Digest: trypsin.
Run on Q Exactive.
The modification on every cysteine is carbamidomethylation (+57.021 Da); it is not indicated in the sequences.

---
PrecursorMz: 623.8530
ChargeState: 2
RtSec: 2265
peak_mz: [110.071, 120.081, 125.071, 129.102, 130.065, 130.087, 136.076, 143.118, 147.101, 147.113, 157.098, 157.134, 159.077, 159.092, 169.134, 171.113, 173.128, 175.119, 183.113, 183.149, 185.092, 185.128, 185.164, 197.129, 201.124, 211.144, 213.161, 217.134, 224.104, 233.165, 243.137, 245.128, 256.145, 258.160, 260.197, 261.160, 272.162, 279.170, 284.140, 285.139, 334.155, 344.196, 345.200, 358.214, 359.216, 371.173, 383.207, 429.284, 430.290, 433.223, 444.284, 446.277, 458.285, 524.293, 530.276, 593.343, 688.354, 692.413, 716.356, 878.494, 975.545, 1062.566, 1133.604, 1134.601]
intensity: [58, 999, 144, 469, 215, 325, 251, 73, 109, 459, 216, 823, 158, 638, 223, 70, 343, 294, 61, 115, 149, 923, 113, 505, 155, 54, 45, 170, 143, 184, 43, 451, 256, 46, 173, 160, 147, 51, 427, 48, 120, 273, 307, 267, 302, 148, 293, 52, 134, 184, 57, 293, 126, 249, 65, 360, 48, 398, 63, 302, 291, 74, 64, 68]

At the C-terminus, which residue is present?
Lysine, written K.

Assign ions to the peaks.
imm. F: 120.08
y1-H2O: 129.10
y1-NH3: 130.09
y1: 147.11
SP-CO internal: 157.10
a2: 157.13
AS internal: 159.08
imm. W: 159.09
SP internal: 185.09
b2: 185.13
PW-CO internal: 256.15
y2: 260.20
b3: 272.16
PW internal: 284.14
FW internal: 334.16
SPW internal: 371.17
PWV internal: 383.21
WVF internal: 433.22
y3: 446.28
PWVF internal: 530.28
y4: 593.34
y5: 692.41
PWVFW internal: 716.36
y6: 878.49
y7: 975.55
y9: 1133.60
y9 iso1: 1134.60

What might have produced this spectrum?
IASPWVFWLK [near certain, 99%]

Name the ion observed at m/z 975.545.
At m/z 975.545: y7, corresponding to the last 7 residues (PWVFWLK), charge 1+.

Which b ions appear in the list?
b2 and b3.

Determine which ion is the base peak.
The ion at m/z 120.081 is imm. F, corresponding to the immonium ion of phenylalanine.

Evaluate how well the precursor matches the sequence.
Referenced to the computed m/z of 623.8528, the error is +0.3 ppm.